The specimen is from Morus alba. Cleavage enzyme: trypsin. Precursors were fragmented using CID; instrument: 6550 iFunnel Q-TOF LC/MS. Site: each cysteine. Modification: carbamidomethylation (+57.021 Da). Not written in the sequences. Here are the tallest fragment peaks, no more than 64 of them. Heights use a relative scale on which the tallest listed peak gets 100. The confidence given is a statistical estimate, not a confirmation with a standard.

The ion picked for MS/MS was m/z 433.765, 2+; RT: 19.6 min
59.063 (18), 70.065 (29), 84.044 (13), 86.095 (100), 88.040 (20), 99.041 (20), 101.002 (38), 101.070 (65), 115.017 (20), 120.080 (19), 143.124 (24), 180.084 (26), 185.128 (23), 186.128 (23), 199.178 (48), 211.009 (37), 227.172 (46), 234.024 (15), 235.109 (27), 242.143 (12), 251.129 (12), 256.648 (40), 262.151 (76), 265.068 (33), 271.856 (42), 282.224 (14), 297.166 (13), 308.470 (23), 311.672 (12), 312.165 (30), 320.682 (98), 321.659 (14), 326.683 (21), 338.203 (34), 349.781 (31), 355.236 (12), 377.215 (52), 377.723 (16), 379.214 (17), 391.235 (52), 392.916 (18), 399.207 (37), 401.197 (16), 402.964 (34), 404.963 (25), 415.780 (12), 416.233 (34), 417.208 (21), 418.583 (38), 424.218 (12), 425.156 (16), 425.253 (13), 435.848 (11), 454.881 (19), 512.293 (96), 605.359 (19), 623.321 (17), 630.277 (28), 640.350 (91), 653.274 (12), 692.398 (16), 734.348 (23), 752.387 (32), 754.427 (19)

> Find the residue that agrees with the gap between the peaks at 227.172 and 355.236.
That is a gap of 128.064, so it matches glutamine (Q) (residue mass 128.059).

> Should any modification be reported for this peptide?
No, nothing to report.

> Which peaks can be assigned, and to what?
84.044 is Q-NH3 immonium, 86.095 is L/I immonium, 101.070 is Q immonium, 199.178 is a2, 227.172 is b2, 256.648 is y4^2, 262.151 is y2, 311.672 is y5-H2O^2, 312.165 is y5-NH3^2, 320.682 is y5^2, 338.203 is b3-NH3, 355.236 is b3, 377.215 is y6^2, 399.207 is y3, 425.253 is precursor-NH3^2, 512.293 is y4, 623.321 is y5-NH3, 640.350 is y5, 692.398 is b6

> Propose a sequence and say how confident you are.
ILQIHSR - very strong, 99%

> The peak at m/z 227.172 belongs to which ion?
Ion: b2. m/z: 227.172. Corresponds to the first 2 residues (IL), charge 1+.

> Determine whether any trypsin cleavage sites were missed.
No missed cleavages.